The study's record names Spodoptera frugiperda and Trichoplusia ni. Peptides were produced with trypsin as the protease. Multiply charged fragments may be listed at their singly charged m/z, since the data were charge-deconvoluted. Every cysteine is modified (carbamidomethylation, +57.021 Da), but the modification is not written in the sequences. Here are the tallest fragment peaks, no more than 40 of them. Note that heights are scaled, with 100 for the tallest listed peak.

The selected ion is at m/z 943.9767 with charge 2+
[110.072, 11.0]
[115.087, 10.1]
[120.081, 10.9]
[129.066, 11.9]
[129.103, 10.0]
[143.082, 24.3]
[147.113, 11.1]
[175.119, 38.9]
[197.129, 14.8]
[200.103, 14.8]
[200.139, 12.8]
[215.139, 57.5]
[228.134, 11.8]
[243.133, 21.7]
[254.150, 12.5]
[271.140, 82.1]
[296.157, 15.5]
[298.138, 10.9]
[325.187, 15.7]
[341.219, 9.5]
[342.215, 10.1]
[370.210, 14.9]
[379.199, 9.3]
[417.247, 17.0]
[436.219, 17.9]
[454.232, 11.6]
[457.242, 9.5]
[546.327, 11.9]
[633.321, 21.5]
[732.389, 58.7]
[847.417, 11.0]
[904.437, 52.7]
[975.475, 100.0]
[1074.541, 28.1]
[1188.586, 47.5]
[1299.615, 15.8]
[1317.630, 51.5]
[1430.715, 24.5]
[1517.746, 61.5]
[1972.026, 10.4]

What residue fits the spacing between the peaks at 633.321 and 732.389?
The residue matching the gap of 99.068 is valine (V), residue mass 99.068.

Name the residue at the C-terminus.
Arginine, i.e. R.

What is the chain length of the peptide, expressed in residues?
Residues: 18.

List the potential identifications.
AAQVSLENVAGDVSELER
Chance of being right: 0.99

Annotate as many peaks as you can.
115.087	a2
129.066	AG internal
143.082	b2
175.119	y1
200.103	AQ internal
200.139	QV-CO internal
215.139	LE-CO internal
228.134	QV internal
243.133	LE internal
271.140	b3
342.215	a4
370.210	b4
417.247	y3
457.242	b5
633.321	y5
732.389	y6
847.417	y7
904.437	y8
975.475	y9
1074.541	y10
1188.586	y11
1299.615	y12-H2O
1317.630	y12
1430.715	y13
1517.746	y14

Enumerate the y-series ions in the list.
y1, y3, y5, y6, y7, y8, y9, y10, y11, y12, y13 and y14.

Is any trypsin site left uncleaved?
Zero.

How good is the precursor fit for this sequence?
The calculated value is m/z 943.9763, and the resulting error is +0.4 ppm.

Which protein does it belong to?
Formin-like protein isoform X1 (LOC118268827, A0A9R0EJM8, Spodoptera frugiperda), residues 879 to 896; the same sequence is also encoded elsewhere (other genes: 1).